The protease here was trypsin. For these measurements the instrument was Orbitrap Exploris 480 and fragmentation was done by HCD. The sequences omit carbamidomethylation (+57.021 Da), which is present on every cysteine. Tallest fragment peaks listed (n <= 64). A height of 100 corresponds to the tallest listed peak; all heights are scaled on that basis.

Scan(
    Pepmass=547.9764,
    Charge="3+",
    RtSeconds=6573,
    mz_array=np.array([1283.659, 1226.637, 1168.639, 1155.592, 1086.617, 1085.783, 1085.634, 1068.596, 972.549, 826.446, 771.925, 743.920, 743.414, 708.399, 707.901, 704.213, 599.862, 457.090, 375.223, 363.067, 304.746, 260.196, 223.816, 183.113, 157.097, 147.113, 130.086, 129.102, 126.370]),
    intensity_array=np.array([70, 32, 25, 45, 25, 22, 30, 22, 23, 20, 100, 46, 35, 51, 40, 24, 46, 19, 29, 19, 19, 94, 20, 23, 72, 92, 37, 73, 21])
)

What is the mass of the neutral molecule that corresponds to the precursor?
1640.907 Da, i.e. (m/z − 1.00728) × 3.

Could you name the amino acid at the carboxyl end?
Lysine, symbol K.

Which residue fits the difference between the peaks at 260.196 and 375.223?
The difference is 115.027, which corresponds to aspartate (D), residue mass 115.027.

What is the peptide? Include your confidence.
1. VGASEIINRIVDDLK (99%)

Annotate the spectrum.
a2 at 129.102, y1-NH3 at 130.086, y1 at 147.113, b2 at 157.097, y2 at 260.196, y3 at 375.223, y10++ at 599.862, y12++ at 707.901, y12++ isotope at 708.399, y13++ at 743.414, y13++ isotope at 743.920, y14++ at 771.925, y8 at 972.549, y9-NH3 at 1068.596, y9 at 1085.634